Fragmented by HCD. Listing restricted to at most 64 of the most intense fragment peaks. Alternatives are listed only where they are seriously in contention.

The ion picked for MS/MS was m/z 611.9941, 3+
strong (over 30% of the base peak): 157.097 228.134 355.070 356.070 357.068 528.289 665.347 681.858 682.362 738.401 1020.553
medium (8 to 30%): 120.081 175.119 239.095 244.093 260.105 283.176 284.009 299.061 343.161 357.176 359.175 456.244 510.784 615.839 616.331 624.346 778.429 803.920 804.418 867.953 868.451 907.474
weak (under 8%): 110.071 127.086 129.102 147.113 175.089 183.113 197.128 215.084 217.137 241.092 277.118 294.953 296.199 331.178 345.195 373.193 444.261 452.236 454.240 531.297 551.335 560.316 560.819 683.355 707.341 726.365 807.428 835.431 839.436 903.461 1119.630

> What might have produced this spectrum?
VGAMIDQVLELHPGAQR
Confidence: 0.99
Lower-ranked matches: nothing close

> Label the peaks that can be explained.
110.071 imm H
129.102 a2
157.097 b2
175.119 y1
228.134 b3
244.093 int. DQ
260.105 int. GAM
331.178 a4
343.161 int. DQV
357.176 int. IDQ
359.175 b4
373.193 int. GAMI
454.240 y8^2+
456.244 int. IDQV
510.784 y9^2+
528.289 y5
560.316 y10^2+
560.819 y10^2+ isotope
615.839 y11-NH3^2+
624.346 y11^2+
665.347 y6
681.858 y12^2+
682.362 y12^2+ isotope
738.401 y13^2+
778.429 y7
803.920 y14^2+
804.418 y14^2+ isotope
839.436 y15^2+
867.953 y16^2+
868.451 y16^2+ isotope
907.474 y8
1020.553 y9
1119.630 y10

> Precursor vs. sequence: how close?
Error +2.1 ppm vs. calculated m/z 611.9928.

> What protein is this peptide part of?
Hexosaminidase D (HEXD, Q8WVB3), residues 126 to 142.